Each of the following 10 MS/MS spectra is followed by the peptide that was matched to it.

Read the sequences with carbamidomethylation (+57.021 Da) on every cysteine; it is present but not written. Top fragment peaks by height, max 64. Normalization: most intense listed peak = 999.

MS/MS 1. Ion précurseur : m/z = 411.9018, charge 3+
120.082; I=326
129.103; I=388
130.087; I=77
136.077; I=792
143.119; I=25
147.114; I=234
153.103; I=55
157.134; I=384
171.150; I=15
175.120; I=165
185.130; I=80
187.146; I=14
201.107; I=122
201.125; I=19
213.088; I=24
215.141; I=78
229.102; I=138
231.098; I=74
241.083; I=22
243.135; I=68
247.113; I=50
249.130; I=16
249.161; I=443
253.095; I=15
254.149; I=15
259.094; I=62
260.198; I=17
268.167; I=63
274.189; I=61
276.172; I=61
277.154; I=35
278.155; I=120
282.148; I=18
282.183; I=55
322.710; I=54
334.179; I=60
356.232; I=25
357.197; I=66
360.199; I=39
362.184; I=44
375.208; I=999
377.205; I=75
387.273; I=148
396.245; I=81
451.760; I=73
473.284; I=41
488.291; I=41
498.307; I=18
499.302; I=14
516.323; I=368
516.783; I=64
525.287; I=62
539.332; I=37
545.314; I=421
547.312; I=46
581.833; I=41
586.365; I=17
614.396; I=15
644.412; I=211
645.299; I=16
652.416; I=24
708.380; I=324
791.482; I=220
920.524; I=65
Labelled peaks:
- y(1), 175.120
- y(2), 274.189
- y(3), 387.273
- y(5), 644.412
- y(5)(2+), 322.710
- y(6), 791.482
- y(6)(2+), 396.245
- y(7), 920.524
- y(8)(2+), 525.287
- y(9)(2+), 581.833
- b(2), 185.130
- y(4)-H2O, 498.307
- y(7)-H2O(2+), 451.760
- a(2), 157.134
- imm(F), 120.082
First choice: ALEEFKELVR [99%]

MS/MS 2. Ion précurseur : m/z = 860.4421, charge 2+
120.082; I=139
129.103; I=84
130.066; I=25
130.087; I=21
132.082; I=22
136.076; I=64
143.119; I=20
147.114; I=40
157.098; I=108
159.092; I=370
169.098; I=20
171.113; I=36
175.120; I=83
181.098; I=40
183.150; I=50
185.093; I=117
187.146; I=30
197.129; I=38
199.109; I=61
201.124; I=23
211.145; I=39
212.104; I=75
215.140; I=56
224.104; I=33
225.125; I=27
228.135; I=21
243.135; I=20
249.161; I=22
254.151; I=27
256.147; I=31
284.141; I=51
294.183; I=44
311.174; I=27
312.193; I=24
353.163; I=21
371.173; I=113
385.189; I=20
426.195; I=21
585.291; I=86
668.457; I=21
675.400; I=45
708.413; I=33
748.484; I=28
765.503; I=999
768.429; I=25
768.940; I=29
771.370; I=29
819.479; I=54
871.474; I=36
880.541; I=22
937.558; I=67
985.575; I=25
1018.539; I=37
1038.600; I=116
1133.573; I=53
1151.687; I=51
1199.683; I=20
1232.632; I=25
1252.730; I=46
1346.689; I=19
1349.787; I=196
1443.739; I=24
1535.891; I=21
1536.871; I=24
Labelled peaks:
- y(1), 175.120
- y(6), 708.413
- y(7), 871.474
- y(8), 1018.539
- y(9), 1133.573
- y(10), 1232.632
- y(11), 1346.689
- y(12), 1443.739
- a(2), 249.161
- imm(F), 120.082
- imm(Y), 136.076
First choice: LYPNVDFYSGLIYR [90%]

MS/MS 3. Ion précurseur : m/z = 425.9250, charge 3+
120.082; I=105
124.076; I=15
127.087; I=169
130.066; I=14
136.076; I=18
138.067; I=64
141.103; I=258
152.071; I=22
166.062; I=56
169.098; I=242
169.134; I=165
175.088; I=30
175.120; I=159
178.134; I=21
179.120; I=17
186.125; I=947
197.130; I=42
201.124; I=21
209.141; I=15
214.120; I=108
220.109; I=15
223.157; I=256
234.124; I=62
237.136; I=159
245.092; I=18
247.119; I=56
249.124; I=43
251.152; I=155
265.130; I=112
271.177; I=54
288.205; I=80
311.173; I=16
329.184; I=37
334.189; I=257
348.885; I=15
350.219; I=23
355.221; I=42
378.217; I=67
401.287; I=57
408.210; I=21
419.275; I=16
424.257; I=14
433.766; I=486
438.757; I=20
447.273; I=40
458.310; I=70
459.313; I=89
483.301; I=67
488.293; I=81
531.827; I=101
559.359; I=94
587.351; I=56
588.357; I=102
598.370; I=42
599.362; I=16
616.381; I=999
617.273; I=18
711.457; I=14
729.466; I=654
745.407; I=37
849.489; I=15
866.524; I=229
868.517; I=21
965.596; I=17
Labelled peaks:
- y(1), 175.120
- y(2), 288.205
- y(3), 401.287
- y(5), 559.359
- y(6), 616.381
- y(7), 729.466
- y(8), 866.524
- y(8)(2+), 433.766
- y(9), 965.596
- y(9)(2+), 483.301
- y(10)(2+), 531.827
- b(2), 214.120
- b(3), 311.173
- y(2)-NH3, 271.177
- y(6)-H2O, 598.370
- y(7)-H2O, 711.457
- a(2), 186.125
- internal-VP-CO, 169.134
- internal-VP, 197.130
- internal-VH-CO, 209.141
- internal-HI-CO, 223.157
- internal-VH, 237.136
- internal-HI, 251.152
- internal-IGGT, 329.184
- internal-PVH, 334.189
- internal-VHI, 350.219
- internal-PVHI, 447.273
First choice: NVPVHIGGTLIR [98%]

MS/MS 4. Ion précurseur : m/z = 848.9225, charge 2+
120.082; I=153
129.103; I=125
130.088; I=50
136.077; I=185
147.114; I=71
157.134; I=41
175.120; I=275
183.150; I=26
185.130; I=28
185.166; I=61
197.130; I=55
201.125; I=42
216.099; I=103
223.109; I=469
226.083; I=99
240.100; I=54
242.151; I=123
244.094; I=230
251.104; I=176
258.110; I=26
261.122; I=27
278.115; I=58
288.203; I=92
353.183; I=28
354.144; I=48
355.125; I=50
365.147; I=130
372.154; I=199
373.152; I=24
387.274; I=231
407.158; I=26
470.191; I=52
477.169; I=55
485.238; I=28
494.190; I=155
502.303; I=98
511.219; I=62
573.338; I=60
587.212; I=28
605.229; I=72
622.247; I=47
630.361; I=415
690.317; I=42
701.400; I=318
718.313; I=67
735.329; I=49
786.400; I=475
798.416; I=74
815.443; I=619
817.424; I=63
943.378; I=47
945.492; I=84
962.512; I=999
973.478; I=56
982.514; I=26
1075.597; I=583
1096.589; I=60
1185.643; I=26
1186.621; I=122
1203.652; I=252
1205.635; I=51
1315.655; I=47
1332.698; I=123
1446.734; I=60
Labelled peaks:
- y(1), 175.120
- y(2), 288.203
- y(3), 387.274
- y(4), 502.303
- y(5), 573.338
- y(6), 630.361
- y(7), 701.400
- y(8), 815.443
- y(9), 962.512
- y(10), 1075.597
- y(11), 1203.652
- y(12), 1332.698
- y(13), 1446.734
- b(2), 251.104
- b(3), 365.147
- b(4), 494.190
- b(5), 622.247
- b(6), 735.329
- y(8)-NH3, 798.416
- y(9)-NH3, 945.492
- y(11)-H2O, 1185.643
- y(11)-NH3, 1186.621
- b(4)-NH3, 477.169
- b(5)-NH3, 605.229
- b(6)-NH3, 718.313
- a(2), 223.109
- internal-NE-CO, 216.099
- internal-NE-H2O, 226.083
- internal-EQ-H2O, 240.100
- internal-QL, 242.151
- internal-NE, 244.094
- internal-EQ, 258.110
- internal-YN, 278.115
- internal-NEQ-H2O, 354.144
- internal-NEQ, 372.154
- internal-YNE, 407.158
- internal-NEQL, 485.238
- imm(F), 120.082
- imm(Y), 136.077
First choice: SYNEQLFNAGADVLR [99%]

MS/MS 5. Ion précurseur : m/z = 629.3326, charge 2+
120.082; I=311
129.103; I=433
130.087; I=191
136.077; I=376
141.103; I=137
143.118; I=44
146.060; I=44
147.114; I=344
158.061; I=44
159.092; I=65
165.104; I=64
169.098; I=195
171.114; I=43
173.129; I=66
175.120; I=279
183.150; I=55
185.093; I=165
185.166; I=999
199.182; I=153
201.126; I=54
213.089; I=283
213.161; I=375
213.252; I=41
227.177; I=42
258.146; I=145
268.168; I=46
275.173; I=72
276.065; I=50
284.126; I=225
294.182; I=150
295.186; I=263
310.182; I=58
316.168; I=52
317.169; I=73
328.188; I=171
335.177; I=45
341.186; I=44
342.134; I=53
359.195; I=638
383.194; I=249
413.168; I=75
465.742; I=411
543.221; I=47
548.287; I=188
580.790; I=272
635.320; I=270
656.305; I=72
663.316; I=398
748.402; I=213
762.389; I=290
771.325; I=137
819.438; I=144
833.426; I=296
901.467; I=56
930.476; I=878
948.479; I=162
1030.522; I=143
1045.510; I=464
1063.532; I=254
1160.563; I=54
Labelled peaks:
- y(1), 147.114
- y(2), 275.173
- y(4), 548.287
- y(5), 663.316
- y(6), 762.389
- y(7), 833.426
- y(8), 930.476
- y(8)(2+), 465.742
- y(9), 1045.510
- b(2), 213.161
- b(3), 328.188
- y(1)-H2O, 129.103
- y(1)-NH3, 130.087
- y(2)-NH3, 258.146
- b(3)-H2O, 310.182
- a(2), 185.166
- internal-PA-CO, 141.103
- internal-AV-CO, 143.118
- internal-PA, 169.098
- internal-AV, 171.114
- internal-DP-CO, 185.093
- internal-DP, 213.089
- internal-PAV, 268.168
- internal-DC, 276.065
- internal-DPA, 284.126
- internal-VDPA, 383.194
First choice: IVDPAVDCIQK [99%]

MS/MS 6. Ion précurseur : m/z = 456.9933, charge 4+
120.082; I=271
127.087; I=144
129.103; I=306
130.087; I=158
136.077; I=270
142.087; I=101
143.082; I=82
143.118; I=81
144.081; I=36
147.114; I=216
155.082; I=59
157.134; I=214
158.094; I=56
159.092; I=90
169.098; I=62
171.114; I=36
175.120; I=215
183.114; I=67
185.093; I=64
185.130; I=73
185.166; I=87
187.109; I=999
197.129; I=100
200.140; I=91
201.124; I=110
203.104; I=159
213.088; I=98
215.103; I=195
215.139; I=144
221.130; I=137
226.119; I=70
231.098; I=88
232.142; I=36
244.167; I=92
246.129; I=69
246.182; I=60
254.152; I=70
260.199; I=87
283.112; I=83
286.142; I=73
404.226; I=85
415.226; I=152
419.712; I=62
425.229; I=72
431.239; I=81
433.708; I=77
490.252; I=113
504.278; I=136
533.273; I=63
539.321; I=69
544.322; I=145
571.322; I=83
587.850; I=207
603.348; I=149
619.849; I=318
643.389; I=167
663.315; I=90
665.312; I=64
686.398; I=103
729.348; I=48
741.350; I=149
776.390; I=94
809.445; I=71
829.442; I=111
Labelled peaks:
- y(1), 147.114
- y(2), 260.199
- y(9)(2+), 571.322
- y(10)(2+), 619.849
- b(2), 215.103
- b(3), 286.142
- y(1)-H2O, 129.103
- y(1)-NH3, 130.087
- y(9)-CH4SO(2+), 539.321
- y(10)-CH4SO(2+), 587.850
- a(2), 187.109
First choice: DVAATEPPM(ox)HLHHLLK [90%]

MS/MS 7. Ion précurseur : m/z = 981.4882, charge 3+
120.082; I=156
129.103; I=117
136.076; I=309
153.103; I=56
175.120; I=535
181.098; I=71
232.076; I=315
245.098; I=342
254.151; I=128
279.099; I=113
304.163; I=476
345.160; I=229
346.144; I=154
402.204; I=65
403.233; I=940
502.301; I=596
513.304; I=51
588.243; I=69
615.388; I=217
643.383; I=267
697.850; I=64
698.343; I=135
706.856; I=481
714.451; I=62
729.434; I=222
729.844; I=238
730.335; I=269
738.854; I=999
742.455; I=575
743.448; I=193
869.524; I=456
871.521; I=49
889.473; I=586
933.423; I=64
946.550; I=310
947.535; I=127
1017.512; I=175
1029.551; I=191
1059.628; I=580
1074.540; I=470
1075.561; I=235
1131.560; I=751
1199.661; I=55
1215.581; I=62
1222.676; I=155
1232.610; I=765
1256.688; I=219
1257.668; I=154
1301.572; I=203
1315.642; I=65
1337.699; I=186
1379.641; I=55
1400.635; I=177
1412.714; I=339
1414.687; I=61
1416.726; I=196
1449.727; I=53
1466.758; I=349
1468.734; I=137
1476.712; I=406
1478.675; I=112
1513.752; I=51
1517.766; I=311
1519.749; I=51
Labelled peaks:
- y(1), 175.120
- y(2), 304.163
- y(3), 403.233
- y(4), 502.301
- y(5), 615.388
- y(6), 729.434
- y(7), 889.473
- y(8), 1017.512
- y(9), 1074.540
- y(10), 1131.560
- y(11), 1232.610
- y(12), 1379.641
- y(13), 1476.712
- y(13)(2+), 738.854
- b(6), 643.383
- b(7), 742.455
- b(9), 946.550
- b(10), 1059.628
- b(11), 1222.676
- b(12), 1337.699
- b(13), 1466.758
- y(11)-NH3, 1215.581
- y(12)-CH4SO, 1315.642
- y(13)-CH4SO(2+), 706.856
- y(13)-H2O(2+), 729.844
- y(13)-NH3(2+), 730.335
- y(16)-H2O(2+), 933.423
- b(8)-H2O, 871.521
- b(13)-NH3, 1449.727
- a(7), 714.451
- internal-PM(ox), 245.098
- internal-YD, 279.099
- internal-PM(ox)T, 346.144
- imm(F), 120.082
- imm(Y), 136.076
First choice: KTTQALVFGIYDEPM(ox)TGGQCNLVVER [99%]

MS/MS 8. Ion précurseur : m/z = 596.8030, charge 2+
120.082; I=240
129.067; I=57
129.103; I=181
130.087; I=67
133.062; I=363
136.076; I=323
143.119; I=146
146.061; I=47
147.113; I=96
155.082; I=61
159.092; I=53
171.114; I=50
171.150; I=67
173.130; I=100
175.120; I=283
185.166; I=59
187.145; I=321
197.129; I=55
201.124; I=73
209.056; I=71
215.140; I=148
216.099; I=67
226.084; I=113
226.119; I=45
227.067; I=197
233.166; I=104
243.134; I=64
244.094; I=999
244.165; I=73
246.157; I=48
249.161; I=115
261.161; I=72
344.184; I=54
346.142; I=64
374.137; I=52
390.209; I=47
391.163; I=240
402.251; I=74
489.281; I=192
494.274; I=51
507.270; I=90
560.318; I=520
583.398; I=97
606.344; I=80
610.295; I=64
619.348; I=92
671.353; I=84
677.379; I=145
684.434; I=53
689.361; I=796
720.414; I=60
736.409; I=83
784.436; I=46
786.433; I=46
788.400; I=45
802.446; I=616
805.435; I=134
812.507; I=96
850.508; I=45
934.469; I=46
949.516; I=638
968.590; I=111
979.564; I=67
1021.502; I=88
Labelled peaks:
- y(1), 175.120
- y(2), 246.157
- y(4), 402.251
- y(5), 489.281
- y(6), 560.318
- y(7), 689.361
- y(8), 802.446
- y(9), 949.516
- b(2), 244.094
- b(3), 391.163
- y(7)-H2O, 671.353
- y(8)-H2O, 784.436
- b(2)-H2O, 226.084
- b(2)-NH3, 227.067
- b(3)-NH3, 374.137
- a(2), 216.099
- internal-VA-CO, 143.119
- internal-VA, 171.114
- internal-LE-CO, 215.140
- internal-FL-CO, 233.166
- internal-LE, 243.134
- internal-FL, 261.161
- imm(F), 120.082
First choice: DQFLEASGVAR [99%]

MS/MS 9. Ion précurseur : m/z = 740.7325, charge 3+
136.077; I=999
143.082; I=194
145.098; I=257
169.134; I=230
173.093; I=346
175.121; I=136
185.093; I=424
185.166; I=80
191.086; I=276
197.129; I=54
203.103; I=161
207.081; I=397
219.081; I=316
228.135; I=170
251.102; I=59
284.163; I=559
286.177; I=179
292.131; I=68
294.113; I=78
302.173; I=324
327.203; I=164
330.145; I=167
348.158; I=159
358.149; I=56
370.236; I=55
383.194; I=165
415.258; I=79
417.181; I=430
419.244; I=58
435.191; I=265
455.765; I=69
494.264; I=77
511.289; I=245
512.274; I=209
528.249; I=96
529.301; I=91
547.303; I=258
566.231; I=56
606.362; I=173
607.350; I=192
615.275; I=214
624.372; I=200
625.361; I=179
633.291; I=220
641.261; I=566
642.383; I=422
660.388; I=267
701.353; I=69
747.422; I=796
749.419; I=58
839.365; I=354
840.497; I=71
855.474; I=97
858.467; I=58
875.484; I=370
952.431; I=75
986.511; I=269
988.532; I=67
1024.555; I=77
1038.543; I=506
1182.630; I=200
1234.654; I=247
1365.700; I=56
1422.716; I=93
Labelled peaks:
- y(1), 175.121
- y(3), 419.244
- y(4), 547.303
- y(5), 660.388
- y(6), 747.422
- y(7), 875.484
- y(8), 1038.543
- y(10), 1234.654
- y(11), 1365.700
- y(12), 1422.716
- y(17)(2+), 1024.555
- b(2), 173.093
- b(3), 286.177
- b(8), 855.474
- b(9), 986.511
- b(11), 1182.630
- y(7)-NH3, 858.467
- a(2), 145.098
- internal-YHG, 358.149
- imm(Y), 136.077
First choice: TALVLYHGMPVYQSLQMLR [99%]

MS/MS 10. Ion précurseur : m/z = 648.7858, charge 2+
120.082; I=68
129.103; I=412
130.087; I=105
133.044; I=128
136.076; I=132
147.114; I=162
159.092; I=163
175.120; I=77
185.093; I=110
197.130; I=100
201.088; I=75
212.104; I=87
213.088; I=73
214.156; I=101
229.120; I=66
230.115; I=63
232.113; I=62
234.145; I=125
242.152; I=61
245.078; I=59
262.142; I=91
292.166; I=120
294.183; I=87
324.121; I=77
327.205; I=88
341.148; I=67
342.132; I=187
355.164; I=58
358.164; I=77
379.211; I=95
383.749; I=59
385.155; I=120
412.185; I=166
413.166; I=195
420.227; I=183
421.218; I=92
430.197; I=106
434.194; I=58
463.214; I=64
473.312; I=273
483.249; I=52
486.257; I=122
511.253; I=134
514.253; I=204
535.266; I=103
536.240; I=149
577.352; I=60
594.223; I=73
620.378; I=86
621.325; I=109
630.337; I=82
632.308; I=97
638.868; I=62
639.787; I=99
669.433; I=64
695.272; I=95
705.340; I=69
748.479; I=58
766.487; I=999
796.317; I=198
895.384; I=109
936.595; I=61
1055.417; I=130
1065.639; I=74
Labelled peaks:
- y(1), 147.114
- y(2), 262.142
- y(4), 434.194
- y(5), 594.223
- y(6), 695.272
- y(7), 796.317
- y(8), 895.384
- y(9), 1055.417
- b(2), 242.152
- y(1)-H2O, 129.103
- y(1)-NH3, 130.087
- b(3)-NH3, 385.155
- a(2), 214.156
- parent-H2O(2+), 639.787
- imm(C(cam)), 133.044
First choice: QLCVTTCGDDK [99%]

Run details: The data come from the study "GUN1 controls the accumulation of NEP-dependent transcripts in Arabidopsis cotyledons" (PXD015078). Taxon: Arabidopsis thaliana. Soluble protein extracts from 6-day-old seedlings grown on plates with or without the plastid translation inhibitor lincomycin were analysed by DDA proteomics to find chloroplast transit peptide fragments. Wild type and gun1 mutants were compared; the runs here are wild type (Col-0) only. The protein sample was treated with trypsin for digestion. MS used: Q Exactive.